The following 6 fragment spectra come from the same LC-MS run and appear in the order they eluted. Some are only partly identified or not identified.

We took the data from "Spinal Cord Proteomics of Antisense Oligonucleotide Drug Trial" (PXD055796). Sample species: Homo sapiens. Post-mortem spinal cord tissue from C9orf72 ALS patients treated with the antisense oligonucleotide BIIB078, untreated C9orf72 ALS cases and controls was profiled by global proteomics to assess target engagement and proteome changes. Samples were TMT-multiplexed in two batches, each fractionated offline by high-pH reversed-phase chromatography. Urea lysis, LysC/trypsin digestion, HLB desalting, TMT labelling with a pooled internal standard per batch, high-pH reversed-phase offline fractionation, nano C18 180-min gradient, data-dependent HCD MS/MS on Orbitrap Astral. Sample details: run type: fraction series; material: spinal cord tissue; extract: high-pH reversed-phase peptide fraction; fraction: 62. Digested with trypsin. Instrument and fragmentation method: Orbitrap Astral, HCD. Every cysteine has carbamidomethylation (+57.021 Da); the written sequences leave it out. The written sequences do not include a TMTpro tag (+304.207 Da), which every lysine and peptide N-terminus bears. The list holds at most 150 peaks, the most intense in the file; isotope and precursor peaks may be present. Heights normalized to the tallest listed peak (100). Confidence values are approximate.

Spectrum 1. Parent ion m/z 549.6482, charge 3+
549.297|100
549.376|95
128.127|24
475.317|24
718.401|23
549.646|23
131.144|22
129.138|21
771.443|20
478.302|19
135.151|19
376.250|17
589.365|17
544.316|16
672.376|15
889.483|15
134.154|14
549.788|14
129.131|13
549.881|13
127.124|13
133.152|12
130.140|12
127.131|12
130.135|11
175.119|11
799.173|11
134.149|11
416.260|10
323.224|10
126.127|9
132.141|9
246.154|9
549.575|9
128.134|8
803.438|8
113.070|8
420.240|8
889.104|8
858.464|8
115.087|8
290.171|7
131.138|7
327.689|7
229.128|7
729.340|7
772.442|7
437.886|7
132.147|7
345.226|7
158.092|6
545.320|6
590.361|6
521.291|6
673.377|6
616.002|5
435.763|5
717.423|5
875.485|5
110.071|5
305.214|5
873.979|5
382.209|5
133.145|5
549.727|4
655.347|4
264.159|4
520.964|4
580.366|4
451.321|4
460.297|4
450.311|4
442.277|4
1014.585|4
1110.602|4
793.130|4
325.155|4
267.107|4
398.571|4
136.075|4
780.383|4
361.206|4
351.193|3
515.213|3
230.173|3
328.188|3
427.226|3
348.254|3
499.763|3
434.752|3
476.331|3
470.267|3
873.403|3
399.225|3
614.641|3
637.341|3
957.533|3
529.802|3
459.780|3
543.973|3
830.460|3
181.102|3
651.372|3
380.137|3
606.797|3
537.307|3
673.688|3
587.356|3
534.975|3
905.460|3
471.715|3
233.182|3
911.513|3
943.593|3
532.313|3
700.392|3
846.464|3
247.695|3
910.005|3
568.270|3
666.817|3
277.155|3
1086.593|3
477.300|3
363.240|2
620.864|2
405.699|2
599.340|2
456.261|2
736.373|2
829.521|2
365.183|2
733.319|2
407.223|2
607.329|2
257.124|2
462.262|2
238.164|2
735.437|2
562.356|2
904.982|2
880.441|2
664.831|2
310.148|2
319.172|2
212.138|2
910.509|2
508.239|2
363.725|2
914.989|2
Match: AVN(+0.98)ERVQQAVAR as its M+1 isotope [moderate] / AVNERVQQAVAR as its M+2 isotope [very weak]
Annotated peaks, assuming the first: tag reporter (126.127) | tag reporter (127.124) | tag reporter (127.131) | tag reporter (128.127) | tag reporter (128.134) | tag reporter (129.131) | tag reporter (129.138) | tag reporter (130.135) | tag reporter (130.140) | tag reporter (131.138) | tag reporter (131.144) | tag reporter (132.141) | tag reporter (132.147) | tag reporter (133.145) | tag reporter (133.152) | tag reporter (134.149) | tag reporter (134.154) | tag reporter (135.151) | y1-NH3 (158.092) | y1 (175.119) | y2-NH3 (229.128) | y2 (246.154) | intact tag (305.214) | y3 (345.226) | a1 (348.254) | b1 (376.250) | y4 (416.260) | int VQQA (427.226) | b2 (475.317) | y5 (544.316) | y5+i (545.320) | a3 (562.356) | b8-NH3^2 (607.329) | y6-NH3 (655.347) | y6 (672.376) | y6+i (673.377) | y7 (771.443) | y7+i (772.442) | b5-NH3 (858.464) | b5 (875.485) | b6-NH3 (957.533)

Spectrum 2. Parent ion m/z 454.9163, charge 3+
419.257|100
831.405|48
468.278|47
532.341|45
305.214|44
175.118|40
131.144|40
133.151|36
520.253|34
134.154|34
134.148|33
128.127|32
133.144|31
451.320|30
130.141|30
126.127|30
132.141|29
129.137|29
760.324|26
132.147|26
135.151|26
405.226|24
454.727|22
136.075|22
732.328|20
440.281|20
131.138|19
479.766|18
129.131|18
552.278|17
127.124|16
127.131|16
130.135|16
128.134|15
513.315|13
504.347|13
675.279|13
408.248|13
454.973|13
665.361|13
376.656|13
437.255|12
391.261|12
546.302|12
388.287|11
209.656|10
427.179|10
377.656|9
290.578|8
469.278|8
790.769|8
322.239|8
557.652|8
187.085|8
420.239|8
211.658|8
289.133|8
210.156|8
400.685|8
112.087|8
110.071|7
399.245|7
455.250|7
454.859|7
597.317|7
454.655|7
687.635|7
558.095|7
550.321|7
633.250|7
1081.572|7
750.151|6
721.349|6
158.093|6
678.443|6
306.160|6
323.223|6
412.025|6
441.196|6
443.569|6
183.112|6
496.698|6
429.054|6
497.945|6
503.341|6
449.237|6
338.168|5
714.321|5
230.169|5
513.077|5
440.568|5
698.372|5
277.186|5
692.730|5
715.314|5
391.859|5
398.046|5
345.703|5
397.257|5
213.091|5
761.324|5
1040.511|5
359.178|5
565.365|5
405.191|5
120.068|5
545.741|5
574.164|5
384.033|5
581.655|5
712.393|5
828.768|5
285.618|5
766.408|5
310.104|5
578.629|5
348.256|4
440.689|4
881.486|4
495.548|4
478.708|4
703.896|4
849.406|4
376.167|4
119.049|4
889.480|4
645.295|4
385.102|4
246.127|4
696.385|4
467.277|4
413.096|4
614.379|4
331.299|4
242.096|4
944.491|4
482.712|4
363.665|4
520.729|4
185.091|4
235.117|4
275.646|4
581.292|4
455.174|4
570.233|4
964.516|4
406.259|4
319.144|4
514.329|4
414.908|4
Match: NLVT(-18.01)EDVMR [weak] / NLVTE(-18.01)DVMR [very weak]
Annotated peaks, assuming the first: imm. R-NH3 (112.087) | tag reporter (126.127) | tag reporter (127.124) | tag reporter (127.131) | tag reporter (128.127) | tag reporter (128.134) | tag reporter (129.131) | tag reporter (129.137) | tag reporter (130.135) | tag reporter (130.141) | tag reporter (131.138) | tag reporter (131.144) | tag reporter (132.141) | tag reporter (132.147) | tag reporter (133.144) | tag reporter (133.151) | tag reporter (134.148) | tag reporter (134.154) | tag reporter (135.151) | y1-NH3 (158.093) | y1 (175.118) | y2-NH3 (289.133) | intact tag (305.214) | y2 (306.160) | a1 (391.261) | y3 (405.226) | b1 (419.257) | int VT(-18.01)ED (427.179) | precursor-NH3^3 (449.237) | a2 (504.347) | b2-H2O (514.329) | y4 (520.253) | b2 (532.341) | b3-NH3 (614.379) | y6-H2O (714.321) | y6-NH3 (715.314) | y6 (732.328) | y7 (831.405) | y8 (944.491)

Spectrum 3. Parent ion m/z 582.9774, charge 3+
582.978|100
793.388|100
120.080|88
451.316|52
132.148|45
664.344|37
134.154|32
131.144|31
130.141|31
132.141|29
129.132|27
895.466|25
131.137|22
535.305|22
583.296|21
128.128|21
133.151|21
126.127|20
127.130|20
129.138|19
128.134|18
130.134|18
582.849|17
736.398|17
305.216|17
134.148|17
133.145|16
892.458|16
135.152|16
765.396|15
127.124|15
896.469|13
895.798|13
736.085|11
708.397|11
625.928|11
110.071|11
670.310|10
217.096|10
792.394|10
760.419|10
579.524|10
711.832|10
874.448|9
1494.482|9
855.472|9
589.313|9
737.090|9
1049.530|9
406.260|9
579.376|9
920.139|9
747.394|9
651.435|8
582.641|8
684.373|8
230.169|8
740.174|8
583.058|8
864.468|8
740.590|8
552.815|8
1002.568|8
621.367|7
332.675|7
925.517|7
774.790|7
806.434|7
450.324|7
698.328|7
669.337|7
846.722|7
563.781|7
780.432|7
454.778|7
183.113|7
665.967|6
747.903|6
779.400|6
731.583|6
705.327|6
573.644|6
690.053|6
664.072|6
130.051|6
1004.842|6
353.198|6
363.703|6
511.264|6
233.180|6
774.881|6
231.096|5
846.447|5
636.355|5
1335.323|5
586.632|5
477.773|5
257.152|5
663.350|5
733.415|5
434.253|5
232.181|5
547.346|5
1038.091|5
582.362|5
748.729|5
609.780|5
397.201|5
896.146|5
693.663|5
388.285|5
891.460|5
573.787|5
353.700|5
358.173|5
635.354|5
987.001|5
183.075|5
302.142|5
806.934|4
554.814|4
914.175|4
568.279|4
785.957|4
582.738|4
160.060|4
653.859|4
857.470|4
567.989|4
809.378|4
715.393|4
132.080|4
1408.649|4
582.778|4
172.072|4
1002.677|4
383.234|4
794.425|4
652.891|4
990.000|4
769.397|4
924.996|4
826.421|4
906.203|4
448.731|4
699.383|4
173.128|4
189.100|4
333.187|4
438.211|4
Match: TEEEVFS(-18.01)GMK [weak]
Annotated peaks: imm. F (120.080) | tag reporter (126.127) | tag reporter (127.124) | tag reporter (127.130) | tag reporter (128.128) | tag reporter (128.134) | tag reporter (129.132) | tag reporter (129.138) | tag reporter (130.134) | tag reporter (130.141) | tag reporter (131.137) | tag reporter (131.144) | tag reporter (132.141) | tag reporter (132.148) | tag reporter (133.145) | tag reporter (133.151) | tag reporter (134.148) | tag reporter (134.154) | tag reporter (135.152) | intact tag (305.216) | b1 (406.260) | y1 (451.316) | y6^2 (477.773) | b2 (535.305) | precursor^3 (582.978) | y3-H2O (621.367) | a3 (636.355) | b3 (664.344) | y4 (708.397) | a4 (765.396) | b4 (793.388) | y5 (855.472) | b5-H2O (874.448) | b5 (892.458)

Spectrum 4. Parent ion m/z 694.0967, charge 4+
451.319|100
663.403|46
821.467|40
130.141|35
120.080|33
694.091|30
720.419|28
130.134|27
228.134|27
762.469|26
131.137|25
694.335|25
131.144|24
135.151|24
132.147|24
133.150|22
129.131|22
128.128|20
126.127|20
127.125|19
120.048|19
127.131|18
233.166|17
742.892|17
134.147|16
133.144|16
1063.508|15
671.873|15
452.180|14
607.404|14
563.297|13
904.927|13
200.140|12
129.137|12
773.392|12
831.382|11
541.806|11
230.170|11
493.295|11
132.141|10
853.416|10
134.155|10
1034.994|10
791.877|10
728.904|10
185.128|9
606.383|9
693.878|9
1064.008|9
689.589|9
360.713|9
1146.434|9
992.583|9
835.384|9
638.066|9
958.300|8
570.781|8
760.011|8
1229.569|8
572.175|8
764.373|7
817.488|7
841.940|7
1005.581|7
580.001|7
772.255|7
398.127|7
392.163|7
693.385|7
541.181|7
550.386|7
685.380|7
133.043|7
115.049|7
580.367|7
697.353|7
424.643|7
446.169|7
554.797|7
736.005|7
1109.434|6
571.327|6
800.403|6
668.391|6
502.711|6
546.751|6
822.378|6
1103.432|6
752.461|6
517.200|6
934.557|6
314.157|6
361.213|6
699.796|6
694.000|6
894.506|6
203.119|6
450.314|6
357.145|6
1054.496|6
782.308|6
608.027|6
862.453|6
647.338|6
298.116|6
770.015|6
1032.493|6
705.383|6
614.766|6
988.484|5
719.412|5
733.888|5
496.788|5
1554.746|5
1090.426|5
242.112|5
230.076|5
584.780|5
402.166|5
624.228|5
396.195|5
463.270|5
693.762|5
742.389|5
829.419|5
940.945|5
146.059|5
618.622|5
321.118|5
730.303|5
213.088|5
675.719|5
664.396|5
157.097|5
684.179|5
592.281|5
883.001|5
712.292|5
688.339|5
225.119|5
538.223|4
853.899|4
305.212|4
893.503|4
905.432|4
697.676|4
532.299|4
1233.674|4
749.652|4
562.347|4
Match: STIGVMVT(+79.97)ASHNPEEDNGVK [weak] / STIGVMVTAS(+79.97)HNPEEDNGVK [weak]
Annotated peaks, assuming the first: tag reporter (126.127) | tag reporter (127.125) | tag reporter (127.131) | tag reporter (128.128) | tag reporter (129.131) | tag reporter (129.137) | tag reporter (130.134) | tag reporter (130.141) | tag reporter (131.137) | tag reporter (131.144) | tag reporter (132.141) | tag reporter (132.147) | tag reporter (133.144) | tag reporter (133.150) | tag reporter (134.147) | tag reporter (134.155) | tag reporter (135.151) | intact tag (305.212) | y1 (451.319) | b2 (493.295) | y2 (550.386) | b3 (606.383) | y3 (607.404) | b4 (663.403) | precursor-H2O^4 (689.589) | b12-H3PO4^2 (742.892) | b5 (762.469) | b12^2 (791.877) | b6 (893.503) | b14^2 (904.927) | b14^2+i (905.432) | y14^2 (940.945) | b7 (992.583) | b17-H3PO4^2 (1034.994) | b18-H3PO4^2 (1063.508) | b18-H3PO4^2+i (1064.008) | b10-H3PO4 (1233.674)

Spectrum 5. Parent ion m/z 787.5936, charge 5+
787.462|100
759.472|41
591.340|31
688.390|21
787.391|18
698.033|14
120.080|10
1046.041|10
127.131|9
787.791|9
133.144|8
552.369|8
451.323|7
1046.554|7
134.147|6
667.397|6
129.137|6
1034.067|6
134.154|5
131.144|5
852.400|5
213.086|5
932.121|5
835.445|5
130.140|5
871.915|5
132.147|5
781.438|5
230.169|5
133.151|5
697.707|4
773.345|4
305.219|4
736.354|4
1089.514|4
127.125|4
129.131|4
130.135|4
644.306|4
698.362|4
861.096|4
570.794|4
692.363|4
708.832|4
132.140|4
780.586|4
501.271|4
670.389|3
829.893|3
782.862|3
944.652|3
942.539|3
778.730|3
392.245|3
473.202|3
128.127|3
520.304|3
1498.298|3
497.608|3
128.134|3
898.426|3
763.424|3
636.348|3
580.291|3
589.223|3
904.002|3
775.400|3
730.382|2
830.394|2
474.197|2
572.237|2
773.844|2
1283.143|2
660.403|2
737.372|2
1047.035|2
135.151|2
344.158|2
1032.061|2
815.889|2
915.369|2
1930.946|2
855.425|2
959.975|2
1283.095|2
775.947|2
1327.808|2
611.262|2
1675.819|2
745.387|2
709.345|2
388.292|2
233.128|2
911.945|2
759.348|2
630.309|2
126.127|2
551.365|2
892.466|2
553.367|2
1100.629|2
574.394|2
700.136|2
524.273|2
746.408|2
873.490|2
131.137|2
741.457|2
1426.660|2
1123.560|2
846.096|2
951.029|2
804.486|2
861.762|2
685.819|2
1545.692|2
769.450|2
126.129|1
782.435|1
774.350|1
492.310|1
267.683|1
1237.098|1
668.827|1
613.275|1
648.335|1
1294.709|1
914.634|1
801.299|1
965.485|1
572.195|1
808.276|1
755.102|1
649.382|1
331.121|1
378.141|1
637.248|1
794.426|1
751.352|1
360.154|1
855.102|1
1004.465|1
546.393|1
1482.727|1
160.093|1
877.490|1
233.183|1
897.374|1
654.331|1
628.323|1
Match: WMNVGHEEEELKPYTEPDPDFNDTK as its M+1 isotope [very strong]
Annotated peaks: imm. F (120.080) | tag reporter (126.127) | tag reporter (126.129) | tag reporter (127.125) | tag reporter (127.131) | tag reporter (128.127) | tag reporter (128.134) | tag reporter (129.131) | tag reporter (129.137) | tag reporter (130.135) | tag reporter (130.140) | tag reporter (131.137) | tag reporter (131.144) | tag reporter (132.140) | tag reporter (132.147) | tag reporter (133.144) | tag reporter (133.151) | tag reporter (134.147) | tag reporter (134.154) | tag reporter (135.151) | y2-H2O^2 (267.683) | int NDT (331.121) | int PDF (360.154) | y1 (451.323) | int PDFN (474.197) | y2 (552.369) | y7^2 (570.794) | int PDPDF (572.237) | int PDFND (589.223) | b8^2 (644.306) | y3-H2O (649.382) | y3 (667.397) | b12^3 (697.707) | b9^2 (708.832) | y4-H2O (763.424) | b10^2 (773.345) | b10^2+i (773.844) | b10^2+2i (774.350) | y4 (781.438) | y4+i (782.435) | y11-H2O^2 (782.862) | precursor^5 (787.391) | b11^2 (829.893) | b11^2+i (830.394) | b4 (835.445) | b16^3 (861.096) | b5 (892.466) | b12^2 (1046.041) | b22^3 (1089.514) | y7-NH3 (1123.560) | b10 (1545.692)

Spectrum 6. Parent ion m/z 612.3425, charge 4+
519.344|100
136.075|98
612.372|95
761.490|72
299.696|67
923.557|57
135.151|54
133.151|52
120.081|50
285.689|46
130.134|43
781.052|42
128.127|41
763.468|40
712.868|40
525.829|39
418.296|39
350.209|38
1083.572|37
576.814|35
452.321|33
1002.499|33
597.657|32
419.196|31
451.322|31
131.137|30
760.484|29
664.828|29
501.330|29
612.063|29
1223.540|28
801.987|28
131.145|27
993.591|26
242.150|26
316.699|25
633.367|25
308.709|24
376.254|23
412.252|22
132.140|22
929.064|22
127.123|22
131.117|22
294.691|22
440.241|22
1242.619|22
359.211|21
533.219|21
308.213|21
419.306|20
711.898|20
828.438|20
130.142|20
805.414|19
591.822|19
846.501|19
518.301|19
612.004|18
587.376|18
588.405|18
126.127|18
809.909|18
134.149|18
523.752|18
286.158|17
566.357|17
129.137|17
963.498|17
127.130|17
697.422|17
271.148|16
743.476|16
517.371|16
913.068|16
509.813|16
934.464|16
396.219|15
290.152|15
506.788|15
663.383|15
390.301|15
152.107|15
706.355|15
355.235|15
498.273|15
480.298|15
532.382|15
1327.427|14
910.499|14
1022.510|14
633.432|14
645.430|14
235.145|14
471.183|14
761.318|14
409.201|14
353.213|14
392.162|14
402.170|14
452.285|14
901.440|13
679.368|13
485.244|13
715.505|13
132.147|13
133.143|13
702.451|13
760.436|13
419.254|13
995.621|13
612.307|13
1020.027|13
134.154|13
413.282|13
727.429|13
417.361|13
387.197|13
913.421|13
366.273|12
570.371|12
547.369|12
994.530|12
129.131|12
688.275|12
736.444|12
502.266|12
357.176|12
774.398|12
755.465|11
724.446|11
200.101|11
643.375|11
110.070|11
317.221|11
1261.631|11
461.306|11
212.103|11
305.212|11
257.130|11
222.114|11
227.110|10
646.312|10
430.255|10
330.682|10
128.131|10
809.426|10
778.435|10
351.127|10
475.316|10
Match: LTPFM(+15.99)LGALVAMYEHK as its M+1 isotope [strong]
Annotated peaks: imm. H (110.070) | imm. F (120.081) | tag reporter (126.127) | tag reporter (127.123) | tag reporter (127.130) | tag reporter (128.127) | tag reporter (128.131) | tag reporter (129.131) | tag reporter (129.137) | tag reporter (130.134) | tag reporter (130.142) | tag reporter (131.137) | tag reporter (131.145) | tag reporter (132.140) | tag reporter (132.147) | tag reporter (133.143) | tag reporter (133.151) | tag reporter (134.149) | tag reporter (134.154) | tag reporter (135.151) | imm. Y (136.075) | int LGA (242.150) | y2^2 (294.691) | intact tag (305.212) | y3-H2O^2 (350.209) | int LGAL (355.235) | y3^2 (359.211) | a1 (390.301) | int PFM(+15.99) (392.162) | b1 (418.296) | y1 (451.322) | b2-H2O (501.330) | b2 (519.344) | a3 (588.405) | y10^2 (711.898) | b4 (763.468) | b5-CH4SO (846.501) | b5 (910.499)